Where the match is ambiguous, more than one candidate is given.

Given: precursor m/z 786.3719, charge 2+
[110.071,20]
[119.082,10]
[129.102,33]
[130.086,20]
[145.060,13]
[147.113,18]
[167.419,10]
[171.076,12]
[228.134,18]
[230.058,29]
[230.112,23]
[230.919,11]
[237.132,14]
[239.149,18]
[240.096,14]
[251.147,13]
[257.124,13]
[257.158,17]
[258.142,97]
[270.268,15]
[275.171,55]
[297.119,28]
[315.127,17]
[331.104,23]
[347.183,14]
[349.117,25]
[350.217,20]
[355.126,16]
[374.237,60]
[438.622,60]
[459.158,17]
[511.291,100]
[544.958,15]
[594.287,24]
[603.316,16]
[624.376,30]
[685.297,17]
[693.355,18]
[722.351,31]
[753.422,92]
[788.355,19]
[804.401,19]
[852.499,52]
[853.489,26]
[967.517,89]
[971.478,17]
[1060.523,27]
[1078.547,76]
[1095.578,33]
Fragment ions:
imm H 110.071
y1-H2O 129.102
y1-NH3 130.086
y1 147.113
int(VQ) 228.134
b2-H2O 230.058
int(TQ) 230.112
int(HV) 237.132
int(QQ) 257.124
y2-H2O 257.158
y2-NH3 258.142
y2 275.171
b3-H2O 331.104
b3 349.117
int(LHV) 350.217
y3 374.237
b4-H2O 459.158
y4 511.291
y10-H2O++ 603.316
y5 624.376
y6 753.422
y7 852.499
y8 967.517
y9-NH3 1078.547
y9 1095.578
First choice: SC[Carbamidomethyl]TQQDVELHVQK
Confidence in the match: 99%
Calculated mass: 1570.7410 Da; Precursor error: -7.4 ppm; Source protein: Aspartate--tRNA ligase, cytoplasmic (DARS1, P14868); Location: 129-141; Taxon: Homo sapiens; Precursor neutral mass: 1570.729 Da

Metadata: The biological material was derived from Homo sapiens. Fragmentation was done with HCD.